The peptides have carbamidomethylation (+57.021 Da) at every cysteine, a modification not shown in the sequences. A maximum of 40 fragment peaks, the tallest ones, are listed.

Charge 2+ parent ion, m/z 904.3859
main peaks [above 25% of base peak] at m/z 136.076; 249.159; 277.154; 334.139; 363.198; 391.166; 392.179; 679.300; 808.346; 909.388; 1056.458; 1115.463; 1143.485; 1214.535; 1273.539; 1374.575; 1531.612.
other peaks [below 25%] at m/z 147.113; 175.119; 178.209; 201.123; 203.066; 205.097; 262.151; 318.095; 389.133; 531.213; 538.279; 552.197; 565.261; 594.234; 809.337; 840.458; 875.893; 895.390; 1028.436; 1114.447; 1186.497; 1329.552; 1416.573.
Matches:
- YLDSDASFTENSDTSR - high
Chemical formula: C74H110N20O33
Calculated mass: 1806.7544 Da
Error: +1.6 ppm
Measured neutral mass: 1806.757 Da
Order not shown by the fragments: Y1-L2, S12-D13
Fragment matches: 136.08: imm. Y, 175.12: y1, 203.07: int(DS), 249.16: a2, 262.15: y2, 277.15: b2, 318.10: int(DSD), 363.20: y3, 389.13: int(DSDA), 392.18: b3, 565.26: y5, 594.23: b5, 679.30: y6, 808.35: y7, 809.34: y7+i, 895.39: parent-H2O^2, 909.39: y8, 1056.46: y9, 1143.49: y10, 1214.54: y11, 1329.55: y12, 1416.57: y13, 1531.61: y14

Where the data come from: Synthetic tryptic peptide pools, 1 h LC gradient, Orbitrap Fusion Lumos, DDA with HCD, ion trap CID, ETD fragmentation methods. Sample conditions: run type: standard; material: synthetic tryptic peptide pool. The experiment used HCD for fragmentation. Material: synthetic peptides.